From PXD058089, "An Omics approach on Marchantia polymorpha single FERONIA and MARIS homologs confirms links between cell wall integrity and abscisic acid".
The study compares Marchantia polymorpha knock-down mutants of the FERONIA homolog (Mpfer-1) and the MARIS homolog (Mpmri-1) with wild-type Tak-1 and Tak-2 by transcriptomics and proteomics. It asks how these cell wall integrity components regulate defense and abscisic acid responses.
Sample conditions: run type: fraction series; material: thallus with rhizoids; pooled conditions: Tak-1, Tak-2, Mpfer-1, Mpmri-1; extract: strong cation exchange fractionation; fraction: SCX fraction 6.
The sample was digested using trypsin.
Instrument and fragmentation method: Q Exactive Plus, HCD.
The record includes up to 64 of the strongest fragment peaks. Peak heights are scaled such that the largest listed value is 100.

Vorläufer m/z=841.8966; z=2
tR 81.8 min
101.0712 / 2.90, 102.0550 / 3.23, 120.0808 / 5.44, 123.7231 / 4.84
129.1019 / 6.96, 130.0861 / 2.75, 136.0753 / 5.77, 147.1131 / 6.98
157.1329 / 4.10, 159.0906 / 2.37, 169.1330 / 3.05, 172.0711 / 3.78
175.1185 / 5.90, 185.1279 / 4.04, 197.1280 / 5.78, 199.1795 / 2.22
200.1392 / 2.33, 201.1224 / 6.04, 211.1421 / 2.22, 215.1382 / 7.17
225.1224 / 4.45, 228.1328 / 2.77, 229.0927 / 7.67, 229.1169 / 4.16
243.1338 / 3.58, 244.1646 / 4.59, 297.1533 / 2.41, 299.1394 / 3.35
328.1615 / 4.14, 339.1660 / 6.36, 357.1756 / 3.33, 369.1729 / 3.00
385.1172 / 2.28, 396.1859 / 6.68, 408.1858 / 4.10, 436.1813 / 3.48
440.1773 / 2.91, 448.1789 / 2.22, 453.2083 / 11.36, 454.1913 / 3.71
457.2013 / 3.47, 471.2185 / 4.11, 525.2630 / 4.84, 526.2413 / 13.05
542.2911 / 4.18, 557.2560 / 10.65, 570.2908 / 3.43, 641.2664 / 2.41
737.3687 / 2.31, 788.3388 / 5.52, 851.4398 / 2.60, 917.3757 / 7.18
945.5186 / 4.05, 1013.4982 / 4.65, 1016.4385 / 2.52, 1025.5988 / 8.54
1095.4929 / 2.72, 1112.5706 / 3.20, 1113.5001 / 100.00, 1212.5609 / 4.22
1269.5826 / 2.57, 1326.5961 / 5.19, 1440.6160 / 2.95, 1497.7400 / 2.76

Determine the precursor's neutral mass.
1681.779 Da, where the mass equals 2 times (m/z − 1.00728).

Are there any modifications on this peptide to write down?
The answer is no.

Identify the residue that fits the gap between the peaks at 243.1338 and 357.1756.
The gap comes to 114.0418. The residue that fits is asparagine (N), residue mass 114.0429.

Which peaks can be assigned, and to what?
  175.1185 y1 +R
  526.2413 y4 +GYM
  641.2664 y5 +D
  788.3388 y6 +F
  917.3757 y7 +E
  1016.4385 y8 +V
  1113.5001 y9 +P
  557.2560 y9++
  1212.5609 y10 +V
  1269.5826 y11 +G
  1326.5961 y12 +G
  243.1338 b2 +EL
  357.1756 b3 +N
  471.2185 b5 +GG
  570.2908 b6 +V
  1095.4929 y9-H2O
  225.1224 b2-H2O
  339.1660 b3-H2O
  396.1859 b4-H2O
  453.2083 b5-H2O
  454.1913 b5-NH3
  102.0550 a1
  215.1382 a2
  542.2911 a6
  169.1330 internal VP-CO
  172.0711 internal NG
  197.1280 internal VP
  200.1392 internal LN-CO
  201.1224 internal VE-CO
  228.1328 internal LN
  229.0927 internal NGG
  229.1169 internal VE
  328.1615 internal NGGV
  120.0808 imm F
  136.0753 imm Y

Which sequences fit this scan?
  ELNGGVPVEFDGYMR, confident, 99%

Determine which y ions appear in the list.
y1, y4, y5, y6, y7, y8, y9, y10, y11 and y12.

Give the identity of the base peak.
The ion observed at m/z 1113.5001 is y9. It represents the last 9 residues (PVEFDGYMR), charge 1+.

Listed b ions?
b2, b3, b5 and b6.

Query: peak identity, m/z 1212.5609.
What appears at m/z 1212.5609 is y10, namely the last 10 residues (VPVEFDGYMR), charge 1+.